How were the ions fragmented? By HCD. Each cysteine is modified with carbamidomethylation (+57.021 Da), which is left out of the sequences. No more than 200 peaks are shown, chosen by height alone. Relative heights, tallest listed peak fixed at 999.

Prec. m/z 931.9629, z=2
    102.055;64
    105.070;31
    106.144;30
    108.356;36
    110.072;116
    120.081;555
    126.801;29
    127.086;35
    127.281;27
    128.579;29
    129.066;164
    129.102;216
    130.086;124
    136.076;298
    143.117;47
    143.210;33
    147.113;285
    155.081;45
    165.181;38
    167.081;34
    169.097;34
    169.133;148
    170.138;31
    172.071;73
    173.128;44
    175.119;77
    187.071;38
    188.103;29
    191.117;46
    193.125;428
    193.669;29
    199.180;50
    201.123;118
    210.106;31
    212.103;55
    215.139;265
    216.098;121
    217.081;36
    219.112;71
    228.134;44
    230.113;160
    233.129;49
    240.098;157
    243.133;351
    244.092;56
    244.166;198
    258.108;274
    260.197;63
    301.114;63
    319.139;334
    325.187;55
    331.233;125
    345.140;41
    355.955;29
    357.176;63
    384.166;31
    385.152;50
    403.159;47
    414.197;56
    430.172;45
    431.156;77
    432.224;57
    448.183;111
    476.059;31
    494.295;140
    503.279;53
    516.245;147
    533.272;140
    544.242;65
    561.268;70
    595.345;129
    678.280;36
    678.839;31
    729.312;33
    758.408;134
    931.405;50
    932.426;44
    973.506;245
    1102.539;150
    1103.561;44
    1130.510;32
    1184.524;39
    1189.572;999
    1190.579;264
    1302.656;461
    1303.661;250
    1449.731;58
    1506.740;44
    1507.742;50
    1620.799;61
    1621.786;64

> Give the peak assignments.
y10 (1189.57); imm F (120.08); y11 (1302.66); b2 (243.13); int. NGF (319.14); imm Y (136.08); y1 (147.11); a2 (215.14); y10 M+1 (1190.58); y11 M+1 (1303.66); y8 (973.51); y1-18 (129.10); y9 (1102.54); y4 (494.30); a5 (533.27); y6 (758.41); y5 (595.35); y3 (331.23); y1-17 (130.09); int. SQ (216.10); int. IS (201.12); int. ENGF (448.18); int. NG (172.07); b5 (561.27); b5-17 (544.24); imm E (102.06); int. ENG (301.11); y2 (260.20); b3 (357.18); y14 (1620.80); y12 (1449.73); int. NGFI (432.22); int. EN (244.09); b4 (414.20); y13 M+1 (1507.74); y13 (1506.74); int. IS-28 (173.13); int. ESQ (345.14); int. SE (217.08); int. SQ-28 (188.10)

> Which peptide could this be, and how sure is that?
  IENGFISESQYTYALK, 99%

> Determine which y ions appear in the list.
y1, y2, y3, y4, y5, y6, y8, y9, y10, y11, y12, y13 and y14.

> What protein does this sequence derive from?
Complement factor H (CFH, P08603), residues 455 to 470.